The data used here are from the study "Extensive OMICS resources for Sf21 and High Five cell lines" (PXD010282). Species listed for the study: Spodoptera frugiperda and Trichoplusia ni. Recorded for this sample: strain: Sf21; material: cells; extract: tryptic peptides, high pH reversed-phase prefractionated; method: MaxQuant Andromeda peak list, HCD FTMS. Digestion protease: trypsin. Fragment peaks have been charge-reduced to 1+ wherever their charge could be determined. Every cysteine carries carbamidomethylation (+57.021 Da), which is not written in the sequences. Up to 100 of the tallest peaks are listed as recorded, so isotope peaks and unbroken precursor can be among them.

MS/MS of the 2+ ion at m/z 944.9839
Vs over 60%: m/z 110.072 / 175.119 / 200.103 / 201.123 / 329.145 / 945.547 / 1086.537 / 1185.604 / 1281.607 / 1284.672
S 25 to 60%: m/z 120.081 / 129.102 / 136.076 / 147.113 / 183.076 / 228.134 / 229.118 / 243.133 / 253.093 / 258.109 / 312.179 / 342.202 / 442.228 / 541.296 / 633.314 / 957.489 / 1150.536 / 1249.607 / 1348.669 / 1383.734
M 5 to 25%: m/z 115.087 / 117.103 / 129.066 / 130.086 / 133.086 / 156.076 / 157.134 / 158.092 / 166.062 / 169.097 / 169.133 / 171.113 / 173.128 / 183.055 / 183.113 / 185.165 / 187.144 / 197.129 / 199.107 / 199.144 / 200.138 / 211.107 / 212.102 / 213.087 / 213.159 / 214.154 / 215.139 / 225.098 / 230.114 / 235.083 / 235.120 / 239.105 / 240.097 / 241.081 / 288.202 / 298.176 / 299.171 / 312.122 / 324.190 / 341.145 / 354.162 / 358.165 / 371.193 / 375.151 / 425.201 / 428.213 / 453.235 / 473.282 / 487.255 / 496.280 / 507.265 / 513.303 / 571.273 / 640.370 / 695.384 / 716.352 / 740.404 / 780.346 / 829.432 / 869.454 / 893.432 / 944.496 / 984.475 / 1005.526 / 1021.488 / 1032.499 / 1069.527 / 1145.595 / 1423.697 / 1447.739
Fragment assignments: {"158.092": "y1-17", "175.119": "y1", "183.076": "b2-17", "200.103": "b2", "288.202": "y2", "299.171": "int GQL", "312.122": "b3-17", "324.190": "int ELV-18", "329.145": "b3", "342.202": "int ELV", "371.193": "int QEL", "425.201": "b4-17", "442.228": "b4", "473.282": "y4", "513.303": "a5", "541.296": "b5", "633.314": "y5", "640.370": "b6", "716.352": "y6-64", "780.346": "y6", "829.432": "y7-64", "893.432": "y7", "957.489": "y8-64", "1021.488": "y8", "1086.537": "y9-64", "1150.536": "y9", "1185.604": "y10-64", "1249.607": "y10", "1284.672": "y11-64", "1348.669": "y11", "1383.734": "y12-64", "1447.739": "y12"}
ID: AQELVVVEQLM[Oxidation]CGQLR (confidence 0.99)
PTMs: oxidation on M11
Explained intensity: 46%
Organism: Spodoptera frugiperda